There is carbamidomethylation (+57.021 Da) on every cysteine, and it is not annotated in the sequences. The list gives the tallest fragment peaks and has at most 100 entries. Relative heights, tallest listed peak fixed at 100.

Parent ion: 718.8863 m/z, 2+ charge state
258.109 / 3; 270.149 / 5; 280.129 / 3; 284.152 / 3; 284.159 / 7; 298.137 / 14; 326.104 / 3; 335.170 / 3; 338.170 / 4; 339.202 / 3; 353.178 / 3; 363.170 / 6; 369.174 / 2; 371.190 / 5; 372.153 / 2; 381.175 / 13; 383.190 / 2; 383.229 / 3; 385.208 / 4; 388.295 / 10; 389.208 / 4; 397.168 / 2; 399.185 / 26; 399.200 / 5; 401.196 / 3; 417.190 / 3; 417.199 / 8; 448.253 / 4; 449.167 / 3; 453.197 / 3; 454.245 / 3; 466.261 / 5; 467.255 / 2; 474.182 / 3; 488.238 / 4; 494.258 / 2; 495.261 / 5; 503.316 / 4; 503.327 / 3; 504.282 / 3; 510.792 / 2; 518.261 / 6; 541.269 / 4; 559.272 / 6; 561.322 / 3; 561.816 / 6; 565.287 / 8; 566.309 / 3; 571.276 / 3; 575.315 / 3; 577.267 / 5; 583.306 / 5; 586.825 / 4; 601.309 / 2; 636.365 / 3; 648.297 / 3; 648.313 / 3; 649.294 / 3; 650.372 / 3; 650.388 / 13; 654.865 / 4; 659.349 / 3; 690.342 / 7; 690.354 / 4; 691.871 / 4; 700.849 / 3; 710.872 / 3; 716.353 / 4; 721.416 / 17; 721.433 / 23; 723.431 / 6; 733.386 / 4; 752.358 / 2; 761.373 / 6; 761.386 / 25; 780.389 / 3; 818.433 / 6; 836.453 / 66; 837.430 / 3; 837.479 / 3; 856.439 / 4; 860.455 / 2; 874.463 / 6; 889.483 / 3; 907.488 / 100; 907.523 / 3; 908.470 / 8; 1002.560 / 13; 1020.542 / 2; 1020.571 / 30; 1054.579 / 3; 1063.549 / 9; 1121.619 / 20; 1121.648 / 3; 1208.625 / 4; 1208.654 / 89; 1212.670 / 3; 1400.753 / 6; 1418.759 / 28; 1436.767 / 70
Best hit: EVSTLADAFDKIK
Certainty: confident, 99%
Modifications: none; Monoisotopic mass: 1435.7559 Da; Error: +1.5 ppm; Share of listed intensity explained: 60%; Bonds covered: 9 of 12; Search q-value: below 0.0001; Protein's organism: Chryseobacterium nematophagum; Precursor neutral mass: 1435.758 Da; Order not shown by the fragments: E1-V2, K11-K13
Marked peaks:
| m/z | ion |
|---|---|
| 388.295 | y3 |
| 503.316 | y4 |
| 650.388 | y5 |
| 721.433 | y6 |
| 836.453 | y7 |
| 907.488 | y8 |
| 454.245 | y8 2+ |
| 1020.571 | y9 |
| 510.792 | y9 2+ |
| 1121.619 | y10 |
| 561.322 | y10 2+ |
| 1208.654 | y11 |
| 417.199 | b4 |
| 601.309 | b6 |
| 716.353 | b7 |
| 818.433 | y7-H2O |
| 889.483 | y8-H2O |
| 1002.560 | y9-H2O |
| 298.137 | b3-H2O |
| 399.185 | b4-H2O |
| 583.306 | b6-H2O |
| 1436.767 | precursor |
| 258.109 | int ADA |
| 371.190 | int LADA |
| 449.167 | int DAFD |
| 504.282 | int FDKI |

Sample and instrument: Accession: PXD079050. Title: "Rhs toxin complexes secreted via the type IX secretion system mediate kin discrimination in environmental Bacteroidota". Species of origin: Chryseobacterium nematophagum. Cleavage enzyme: trypsin. Acquired on timsTOF HT.